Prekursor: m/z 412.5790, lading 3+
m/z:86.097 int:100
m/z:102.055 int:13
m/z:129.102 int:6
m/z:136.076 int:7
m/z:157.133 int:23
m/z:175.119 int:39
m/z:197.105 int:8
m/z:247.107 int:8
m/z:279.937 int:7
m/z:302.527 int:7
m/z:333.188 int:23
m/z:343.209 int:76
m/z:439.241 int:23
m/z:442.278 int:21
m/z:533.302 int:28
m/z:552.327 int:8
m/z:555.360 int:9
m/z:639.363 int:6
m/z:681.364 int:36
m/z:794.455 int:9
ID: GRPGALELVPAR
Probability correct: 0.99
Modified residues: none; Molecular formula: C54H94N18O15; Calculated mass: 1234.7146 Da; Precursor error: +0.5 ppm; Explained intensity: 75%; Observed mass: 1234.715 Da
Matched peaks: Imm-L/I 86.097 | Imm-E 102.055 | y1 175.119 | b2-17 197.105 | y3 343.209 | b5 439.241 | y4 442.278 | b6 552.327 | y5 555.360 | b7 681.364 | b8 794.455

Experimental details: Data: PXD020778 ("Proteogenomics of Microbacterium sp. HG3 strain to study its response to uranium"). Sample organism: Microbacterium sp. The sample: strain: HG3. The digest was prepared with trypsin. MS instrument: Q Exactive HF.